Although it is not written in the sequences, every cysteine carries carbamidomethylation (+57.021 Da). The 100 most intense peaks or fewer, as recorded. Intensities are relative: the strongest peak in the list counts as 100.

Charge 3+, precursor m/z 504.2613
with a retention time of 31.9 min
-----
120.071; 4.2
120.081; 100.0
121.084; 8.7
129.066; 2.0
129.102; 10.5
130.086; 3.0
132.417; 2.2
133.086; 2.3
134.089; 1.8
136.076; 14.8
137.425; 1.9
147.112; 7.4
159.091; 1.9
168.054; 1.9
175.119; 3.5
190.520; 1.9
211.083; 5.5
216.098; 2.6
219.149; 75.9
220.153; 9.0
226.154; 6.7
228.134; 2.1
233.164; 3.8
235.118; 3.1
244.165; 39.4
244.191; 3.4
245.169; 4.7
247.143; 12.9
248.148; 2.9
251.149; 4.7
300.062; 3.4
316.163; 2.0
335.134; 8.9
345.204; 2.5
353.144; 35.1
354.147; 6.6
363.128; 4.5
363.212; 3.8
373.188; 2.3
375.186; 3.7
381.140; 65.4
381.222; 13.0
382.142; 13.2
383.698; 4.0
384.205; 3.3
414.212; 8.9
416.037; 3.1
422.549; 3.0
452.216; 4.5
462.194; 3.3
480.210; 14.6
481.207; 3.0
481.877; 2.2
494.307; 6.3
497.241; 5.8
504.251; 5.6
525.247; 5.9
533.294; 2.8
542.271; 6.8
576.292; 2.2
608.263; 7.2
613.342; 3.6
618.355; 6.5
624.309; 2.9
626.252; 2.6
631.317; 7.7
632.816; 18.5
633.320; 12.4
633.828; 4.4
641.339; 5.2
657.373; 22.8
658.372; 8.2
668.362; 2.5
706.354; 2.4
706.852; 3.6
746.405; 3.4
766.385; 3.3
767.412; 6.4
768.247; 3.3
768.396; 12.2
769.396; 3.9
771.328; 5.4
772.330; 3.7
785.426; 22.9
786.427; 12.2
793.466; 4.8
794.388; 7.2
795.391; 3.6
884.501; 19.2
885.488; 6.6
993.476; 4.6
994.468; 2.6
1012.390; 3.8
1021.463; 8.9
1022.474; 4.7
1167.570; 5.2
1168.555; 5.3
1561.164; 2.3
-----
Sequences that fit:
  VFPN[Ammonia-loss]GEVQYLHPK (leaning)
Precursor neutral mass: 1509.762 Da
Fragment assignments: 120.08 -> immonium F, 121.08 -> immonium F 13C, 129.10 -> y1-H2O, 130.09 -> y1-NH3, 136.08 -> immonium Y, 147.11 -> y1, 219.15 -> a2, 220.15 -> a2 13C, 226.15 -> y2-H2O, 228.13 -> internal VQ, 235.12 -> internal HP, 244.17 -> y2, 245.17 -> y2 13C, 247.14 -> b2, 248.15 -> b2 13C, 251.15 -> internal LH, 363.21 -> y3-H2O, 381.14 -> internal PN[Ammonia-loss]GE, 381.22 -> y3, 382.14 -> internal PN[Ammonia-loss]GE 13C, 414.21 -> internal YLH, 480.21 -> internal PN[Ammonia-loss]GEV, 494.31 -> y4, 542.27 -> internal QYLH, 608.26 -> internal PN[Ammonia-loss]GEVQ, 624.31 -> y11-NH3 2+, 632.82 -> y11 2+, 633.32 -> y11 2+ 13C, 657.37 -> y5, 658.37 -> y5 13C, 706.35 -> y12 2+, 706.85 -> y12 2+ 13C, 768.40 -> y6-NH3, 769.40 -> y6-NH3 13C, 785.43 -> y6, 786.43 -> y6 13C, 884.50 -> y7, 1167.57 -> y10

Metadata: Biological source: Arabidopsis thaliana. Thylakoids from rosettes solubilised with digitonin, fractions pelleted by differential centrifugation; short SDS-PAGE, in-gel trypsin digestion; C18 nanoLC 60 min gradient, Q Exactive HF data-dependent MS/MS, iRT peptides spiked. The proteins had been digested by trypsin. The data were collected using HCD fragmentation.